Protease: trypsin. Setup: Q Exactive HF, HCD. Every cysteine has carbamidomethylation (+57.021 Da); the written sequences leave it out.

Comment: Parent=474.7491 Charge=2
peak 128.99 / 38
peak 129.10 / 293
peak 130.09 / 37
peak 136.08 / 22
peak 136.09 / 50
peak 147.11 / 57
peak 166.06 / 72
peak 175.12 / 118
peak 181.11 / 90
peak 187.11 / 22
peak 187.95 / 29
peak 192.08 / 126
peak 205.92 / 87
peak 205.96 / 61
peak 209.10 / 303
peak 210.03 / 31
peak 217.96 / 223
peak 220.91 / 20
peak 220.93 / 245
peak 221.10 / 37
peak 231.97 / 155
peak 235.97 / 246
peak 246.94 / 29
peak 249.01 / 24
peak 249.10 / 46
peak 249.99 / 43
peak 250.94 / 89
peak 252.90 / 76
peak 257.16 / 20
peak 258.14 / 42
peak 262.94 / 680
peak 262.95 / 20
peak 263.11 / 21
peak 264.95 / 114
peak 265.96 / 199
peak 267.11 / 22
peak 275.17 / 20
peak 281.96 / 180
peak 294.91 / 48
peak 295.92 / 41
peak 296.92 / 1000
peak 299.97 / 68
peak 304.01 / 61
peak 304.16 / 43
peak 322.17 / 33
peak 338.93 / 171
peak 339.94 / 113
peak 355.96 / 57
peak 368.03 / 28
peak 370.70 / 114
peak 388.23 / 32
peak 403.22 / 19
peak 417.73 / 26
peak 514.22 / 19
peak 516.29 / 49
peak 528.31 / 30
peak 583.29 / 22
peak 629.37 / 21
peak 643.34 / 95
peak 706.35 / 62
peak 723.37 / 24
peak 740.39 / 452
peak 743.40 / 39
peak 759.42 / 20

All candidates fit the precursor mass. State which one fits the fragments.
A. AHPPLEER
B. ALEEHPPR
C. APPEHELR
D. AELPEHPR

Best fit: A

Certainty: firm, 98%
Peak labels: 740.39: y(6), 209.10: b(2), 175.12: y(1), 370.70: y(6)^2, 643.34: y(5), 181.11: a(2), 516.29: b(5), 304.16: y(2), 322.17: y(5)^2, 723.37: y(6)-NH3